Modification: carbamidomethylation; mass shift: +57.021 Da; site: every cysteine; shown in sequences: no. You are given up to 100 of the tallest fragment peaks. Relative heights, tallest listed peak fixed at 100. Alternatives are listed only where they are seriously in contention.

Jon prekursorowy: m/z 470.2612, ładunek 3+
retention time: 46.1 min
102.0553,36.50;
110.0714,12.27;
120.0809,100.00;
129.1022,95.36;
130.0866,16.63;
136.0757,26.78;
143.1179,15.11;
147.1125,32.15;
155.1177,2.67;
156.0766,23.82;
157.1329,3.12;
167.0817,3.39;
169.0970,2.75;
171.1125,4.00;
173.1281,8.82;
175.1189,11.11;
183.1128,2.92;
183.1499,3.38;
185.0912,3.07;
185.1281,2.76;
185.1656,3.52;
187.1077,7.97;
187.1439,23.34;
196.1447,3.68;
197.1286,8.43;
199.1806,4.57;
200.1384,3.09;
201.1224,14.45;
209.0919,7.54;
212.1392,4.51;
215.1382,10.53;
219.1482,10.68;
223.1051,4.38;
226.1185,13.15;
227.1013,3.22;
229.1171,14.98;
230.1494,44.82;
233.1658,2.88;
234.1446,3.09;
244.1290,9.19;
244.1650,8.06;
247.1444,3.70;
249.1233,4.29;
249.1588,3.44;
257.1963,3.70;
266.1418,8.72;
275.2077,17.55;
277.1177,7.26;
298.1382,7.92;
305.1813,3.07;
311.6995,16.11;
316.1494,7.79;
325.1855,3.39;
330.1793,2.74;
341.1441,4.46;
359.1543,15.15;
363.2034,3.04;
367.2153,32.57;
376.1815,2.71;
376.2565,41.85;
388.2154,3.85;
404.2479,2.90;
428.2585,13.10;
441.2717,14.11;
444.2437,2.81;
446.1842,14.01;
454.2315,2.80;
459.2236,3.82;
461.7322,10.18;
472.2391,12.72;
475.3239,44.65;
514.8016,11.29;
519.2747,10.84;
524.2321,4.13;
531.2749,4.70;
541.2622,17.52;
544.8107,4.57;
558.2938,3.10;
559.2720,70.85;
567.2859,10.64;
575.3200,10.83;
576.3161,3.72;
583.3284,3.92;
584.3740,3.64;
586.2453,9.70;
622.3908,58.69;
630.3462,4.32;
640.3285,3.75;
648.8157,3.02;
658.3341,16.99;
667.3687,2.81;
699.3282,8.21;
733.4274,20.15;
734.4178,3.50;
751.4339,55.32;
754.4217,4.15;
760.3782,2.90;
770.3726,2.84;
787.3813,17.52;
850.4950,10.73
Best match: DKDSLVEFVTKK - 99%
Modified residues: none
Formula: C63H105N15O21
Monoisotopic mass: 1407.7609 Da
Mass error: +0.6 ppm
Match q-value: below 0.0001
Protein's organism: Nasonia vitripennis
Precursor neutral mass: 1407.762 Da
Peak assignments: immonium E (102.0553); immonium F (120.0809); y1-H2O (129.1022); y1-NH3 (130.0866); y1 (147.1125); int SL-CO (173.1281); int SL-H2O (183.1128); int SL (201.1224); int TK-H2O (212.1392); int FV-CO (219.1482); b2-H2O (226.1185); b2-NH3 (227.1013); int VE (229.1171); int TK (230.1494); b2 (244.1290); int FV (247.1444); int EF-CO (249.1233); y2-H2O (257.1963); y2 (275.2077); int EF (277.1177); int DSL-H2O (298.1382); y5²⁺ (311.6995); int DSL (316.1494); b3-H2O (341.1441); b3 (359.1543); y6-H2O²⁺ (367.2153); y3 (376.2565); int KDSL (444.2437); b4 (446.1842); y4 (475.3239); a5 (531.2749); b5-H2O (541.2622); b5 (559.2720); y10²⁺ (583.3284); y5 (622.3908); a6 (630.3462); b6-H2O (640.3285); b6 (658.3341); y6-H2O (733.4274); y6 (751.4339); b7 (787.3813); y7 (850.4950)

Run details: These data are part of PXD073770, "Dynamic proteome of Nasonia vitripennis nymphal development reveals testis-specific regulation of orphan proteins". In terms of species, the sample is from Nasonia vitripennis. Digestion of the proteins employed trypsin. The mass spectrometer was Q Exactive HF.